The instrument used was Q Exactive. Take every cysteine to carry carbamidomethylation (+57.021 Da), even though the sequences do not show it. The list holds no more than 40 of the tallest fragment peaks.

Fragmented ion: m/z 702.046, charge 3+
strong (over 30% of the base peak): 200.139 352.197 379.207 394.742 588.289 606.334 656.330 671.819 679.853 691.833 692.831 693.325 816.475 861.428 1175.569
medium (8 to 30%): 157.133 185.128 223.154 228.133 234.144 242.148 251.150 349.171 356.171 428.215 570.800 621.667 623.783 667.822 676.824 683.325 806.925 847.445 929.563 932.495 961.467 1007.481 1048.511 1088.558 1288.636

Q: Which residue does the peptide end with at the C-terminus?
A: Lysine (K).

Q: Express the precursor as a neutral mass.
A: Result 2103.116 Da; calc: (m/z − 1.00728) × 3.

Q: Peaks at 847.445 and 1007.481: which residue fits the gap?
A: Gap: 160.036 | Match: cysteine (C) with carbamidomethylation | Residue mass: 160.031

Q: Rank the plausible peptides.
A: LQHINPLLPACLNKEESK
Reliability: 0.99

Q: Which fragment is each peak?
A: 234.144 = y2, 242.148 = b2, 352.197 = b6(2+), 379.207 = b3, 588.289 = y10(2+), 606.334 = b5, 621.667 = y16(3+), 816.475 = b7, 847.445 = y7, 929.563 = b8, 1007.481 = y8, 1175.569 = y10, 1288.636 = y11